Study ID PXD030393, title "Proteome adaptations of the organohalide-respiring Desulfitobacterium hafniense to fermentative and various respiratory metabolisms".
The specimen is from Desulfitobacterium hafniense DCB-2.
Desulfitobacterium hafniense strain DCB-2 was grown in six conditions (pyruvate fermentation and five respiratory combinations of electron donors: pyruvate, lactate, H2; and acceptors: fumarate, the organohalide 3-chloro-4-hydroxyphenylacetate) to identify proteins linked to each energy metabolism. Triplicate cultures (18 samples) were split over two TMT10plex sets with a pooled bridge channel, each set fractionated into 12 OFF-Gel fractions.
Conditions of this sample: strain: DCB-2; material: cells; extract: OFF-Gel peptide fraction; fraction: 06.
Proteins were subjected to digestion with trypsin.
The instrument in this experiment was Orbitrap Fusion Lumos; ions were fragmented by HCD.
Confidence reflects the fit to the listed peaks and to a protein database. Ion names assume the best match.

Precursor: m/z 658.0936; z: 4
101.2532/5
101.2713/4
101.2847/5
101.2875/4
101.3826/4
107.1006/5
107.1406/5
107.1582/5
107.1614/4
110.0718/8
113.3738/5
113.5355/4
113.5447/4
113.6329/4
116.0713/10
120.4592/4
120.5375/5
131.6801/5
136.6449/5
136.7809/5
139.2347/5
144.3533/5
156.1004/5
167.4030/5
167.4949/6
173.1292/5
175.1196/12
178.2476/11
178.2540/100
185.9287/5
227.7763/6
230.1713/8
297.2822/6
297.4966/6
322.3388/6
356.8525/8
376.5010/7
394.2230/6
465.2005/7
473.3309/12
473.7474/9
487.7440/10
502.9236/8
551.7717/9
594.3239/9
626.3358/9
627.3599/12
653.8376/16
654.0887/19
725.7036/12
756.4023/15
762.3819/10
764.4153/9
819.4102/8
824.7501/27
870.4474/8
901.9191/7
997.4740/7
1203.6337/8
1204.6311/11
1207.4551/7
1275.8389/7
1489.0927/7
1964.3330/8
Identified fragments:
* 175.1196 = y1
* 627.3599 = y6
* 756.4023 = y7
* 870.4474 = y8
* 1203.6337 = y11
* 764.4153 = y14++
* 487.7440 = b6++
* 551.7717 = b7++
* 653.8376 = precursor-NH3++++
* 110.0718 = immonium H
* 230.1713 = intact tag
* 654.0887 = precursor-NH3++++ isotope
* 1204.6311 = y11 isotope
Proposed peptide: [TMT6plex]-TNRDEEQPARPVHNEGPQIGR (strong, 90%)
Chemical formula: C106[13C]4H178N37[15N]O37; Monoisotopic mass: 2628.3320 Da; Bonds covered: 7 of 20; Protein match: Protein translocase subunit SecA (secA, Q24MT3); Location: 794-814; Protein's organism: Desulfitobacterium hafniense; Neutral mass: 2628.345 Da; Residues the ladder does not order: T1-E6, P8-R10, P11-H13, G16-G20